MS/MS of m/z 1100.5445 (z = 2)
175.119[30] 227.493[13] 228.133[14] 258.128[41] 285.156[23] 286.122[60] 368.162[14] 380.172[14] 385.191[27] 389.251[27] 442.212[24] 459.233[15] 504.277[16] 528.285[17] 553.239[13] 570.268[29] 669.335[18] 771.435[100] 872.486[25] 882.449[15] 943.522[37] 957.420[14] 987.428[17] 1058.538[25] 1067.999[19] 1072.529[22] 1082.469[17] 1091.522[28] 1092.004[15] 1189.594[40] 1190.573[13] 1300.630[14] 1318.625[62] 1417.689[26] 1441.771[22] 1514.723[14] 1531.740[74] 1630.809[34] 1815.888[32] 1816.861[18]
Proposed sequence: (+26)-QMVGQVNVEMDATPGIDLTR
Chance of being right: 90%
Modified residues: an acetaldehyde adduct on the N-terminus
Calculated monoisotopic mass: 2199.0664 Da
Precursor mass error: +3.7 ppm
Explained intensity: 77%
Backbone bonds with an ion: 15 of 19
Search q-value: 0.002
Protein: IF rod domain-containing protein (KRT13, A0A3Q1LJB2)
Residues: 249-268
Taxon: Bos taurus
Stretches of unproven order: Q1-M2, P14-I16, L18-T19
Ion assignments:
175.119 → y1
228.133 → internal QV
258.128 → a2
285.156 → internal VGQ
286.122 → b2
368.162 → b3-NH3
385.191 → b3
389.251 → y3
442.212 → b4
504.277 → y4
553.239 → b5-NH3
570.268 → b5
669.335 → b6
771.435 → y7
872.486 → y8
882.449 → b8
943.522 → y9
1058.538 → y10
1189.594 → y11
1300.630 → y12-H2O
1318.625 → y12
1417.689 → y13
1514.723 → y14-NH3
1531.740 → y14
1630.809 → y15
1815.888 → y17

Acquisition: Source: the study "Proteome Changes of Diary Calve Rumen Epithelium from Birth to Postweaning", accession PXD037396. The sample was obtained from Bos taurus. Sample details: strain: Holstein; material: rumen epithelium. The digest was prepared with trypsin. Instrument = Q Exactive HF; fragmentation = HCD.